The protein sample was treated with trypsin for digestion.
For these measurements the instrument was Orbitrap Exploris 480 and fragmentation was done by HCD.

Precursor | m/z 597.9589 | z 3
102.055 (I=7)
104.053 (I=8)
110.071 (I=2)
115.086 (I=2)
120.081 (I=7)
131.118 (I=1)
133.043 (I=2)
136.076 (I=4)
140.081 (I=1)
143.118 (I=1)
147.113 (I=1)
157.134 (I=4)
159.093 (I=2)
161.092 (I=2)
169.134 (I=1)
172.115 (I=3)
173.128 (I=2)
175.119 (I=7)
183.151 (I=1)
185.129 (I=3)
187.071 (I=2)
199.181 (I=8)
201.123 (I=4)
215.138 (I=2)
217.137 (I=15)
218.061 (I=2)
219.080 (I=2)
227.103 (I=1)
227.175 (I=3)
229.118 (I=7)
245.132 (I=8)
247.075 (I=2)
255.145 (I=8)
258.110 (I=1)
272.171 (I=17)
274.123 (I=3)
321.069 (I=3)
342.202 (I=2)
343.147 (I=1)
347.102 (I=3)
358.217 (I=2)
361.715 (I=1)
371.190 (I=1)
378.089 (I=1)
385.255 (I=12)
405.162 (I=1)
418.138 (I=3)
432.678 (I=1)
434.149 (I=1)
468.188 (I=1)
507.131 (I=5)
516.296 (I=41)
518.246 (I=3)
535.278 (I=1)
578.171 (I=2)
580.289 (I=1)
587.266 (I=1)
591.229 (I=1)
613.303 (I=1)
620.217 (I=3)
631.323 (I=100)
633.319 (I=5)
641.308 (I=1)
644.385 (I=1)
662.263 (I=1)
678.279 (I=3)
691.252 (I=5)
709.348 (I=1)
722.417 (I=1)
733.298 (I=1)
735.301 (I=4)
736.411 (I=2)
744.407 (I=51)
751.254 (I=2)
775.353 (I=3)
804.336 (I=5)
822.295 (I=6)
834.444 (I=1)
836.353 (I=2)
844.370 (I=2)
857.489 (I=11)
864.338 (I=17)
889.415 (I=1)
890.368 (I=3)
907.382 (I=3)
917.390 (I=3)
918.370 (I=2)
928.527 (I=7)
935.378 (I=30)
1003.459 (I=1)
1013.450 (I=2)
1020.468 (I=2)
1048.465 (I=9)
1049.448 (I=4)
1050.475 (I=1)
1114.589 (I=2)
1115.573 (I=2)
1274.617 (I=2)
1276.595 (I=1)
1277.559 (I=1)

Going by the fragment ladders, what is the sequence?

The precursor has m/z 597.9589 and charge 3+, which gives a neutral mass of 1790.855 Da.

Reading the y ions from the C-terminus, with water plus a proton (19.018) as the start:
y1 175.119: +156.101 = R
y2 272.171: +97.052 = P
y3 385.255: +113.084 = L/I
y4 516.296: +131.041 = M
y5 631.323: +115.027 = D
y6 744.407: +113.084 = L/I
y7 857.489: +113.082 = L/I
y8 928.527: +71.038 = A
y? 1114.589: +186.062 = a gap that could be W, or A + D, or E + G
y? 1274.617: +160.028 = C(+57.02)
Remainder from the last y ion to MH+: 517.25 = an unresolved gap

b series from the N-terminal end, starting value H+ (1.007):
b2 245.132: +244.125 = a gap that could be F + P, or L/I + M
b3 358.217: +113.085 = L/I
b4 518.246: +160.029 = C(+57.02)
b5 678.279: +160.033 = C(+57.02)
b6 735.301: +57.022 = G
b7 864.338: +129.037 = E
b8 935.378: +71.040 = A
b9 1048.465: +113.087 = L/I

Result: <gap 244.125>LC(+57.02)C(+57.02)GEALLDMLPR, incomplete where a mass is shown. L is written for L/I.

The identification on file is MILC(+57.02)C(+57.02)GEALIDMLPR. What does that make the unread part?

244.125 = MI (calculated 244.125)
The peptide's calculated mass is 1790.855 Da.

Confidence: 99%
Ion assignments: 102.06 = immonium E; 104.05 = immonium M; 133.04 = immonium C(cam); 157.13 = AL-CO internal; 175.12 = y1; 185.13 = AL internal; 187.07 = GE internal; 199.18 = IL-CO internal; 201.12 = ID-CO internal; 217.14 = a2; 218.06 = C(+57.02)G internal; 219.08 = DM-CO internal; 227.18 = IL internal; 229.12 = ID internal; 245.13 = b2; 247.08 = DM internal; 255.15 = y2-NH3; 258.11 = GEA internal; 272.17 = y2; 274.12 = LC(+57.02) internal; 321.07 = C(+57.02)C(+57.02) internal; 342.20 = LID internal; 347.10 = C(+57.02)GE internal; 358.22 = b3; 371.19 = GEAL internal; 378.09 = C(+57.02)C(+57.02)G internal; 385.26 = y3; 418.14 = C(+57.02)GEA internal; 434.15 = LC(+57.02)C(+57.02) internal; 507.13 = C(+57.02)C(+57.02)GE internal; 516.30 = y4; 518.25 = b4; 631.32 = y5; 678.28 = b5; 735.30 = b6; 744.41 = y6; 857.49 = y7; 864.34 = b7; 907.38 = a8; 928.53 = y8; 935.38 = b8; 1020.47 = a9; 1048.47 = b9; 1114.59 = y10; 1274.62 = y11